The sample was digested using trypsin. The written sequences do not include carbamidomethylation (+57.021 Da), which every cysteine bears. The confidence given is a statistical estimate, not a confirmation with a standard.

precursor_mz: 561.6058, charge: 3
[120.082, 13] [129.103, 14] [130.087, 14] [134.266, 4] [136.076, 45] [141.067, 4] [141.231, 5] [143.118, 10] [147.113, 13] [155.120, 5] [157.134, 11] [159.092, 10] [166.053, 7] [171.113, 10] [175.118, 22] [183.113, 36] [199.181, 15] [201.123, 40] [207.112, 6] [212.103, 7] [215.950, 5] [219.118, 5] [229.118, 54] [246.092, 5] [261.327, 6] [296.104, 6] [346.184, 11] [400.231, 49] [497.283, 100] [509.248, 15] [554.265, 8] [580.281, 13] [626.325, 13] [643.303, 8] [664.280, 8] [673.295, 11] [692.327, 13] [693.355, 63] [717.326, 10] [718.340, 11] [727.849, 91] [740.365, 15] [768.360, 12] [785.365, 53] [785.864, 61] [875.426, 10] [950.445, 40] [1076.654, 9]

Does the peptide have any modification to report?
None to report.

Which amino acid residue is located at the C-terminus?
The residue is arginine (R).

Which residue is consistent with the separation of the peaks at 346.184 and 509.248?
The gap equals 163.064 and corresponds to tyrosine (Y), which has a residue mass of 163.063.

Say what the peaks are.
727.849 → y12 2+
785.864 → y13 2+ isotope
229.118 → b2
785.365 → y13 2+
136.076 → Imm-Y
950.445 → y8
201.123 → a2
175.118 → y1
509.248 → y4
580.281 → y5
692.327 → y11 2+
346.184 → y3
159.092 → Imm-W

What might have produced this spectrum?
- LDAYNRPSWAYGNR (99%)

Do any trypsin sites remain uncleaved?
No missed cleavages.

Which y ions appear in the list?
y1, y3, y4, y5, y8, y11, y12 and y13.

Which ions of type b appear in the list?
b2.

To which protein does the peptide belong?
Ni/Fe hydrogenase (AA977_02895, A0A1A9HEK2, Helicobacter pylori), residues 241 to 254; it is shared, with other genes numbering 31.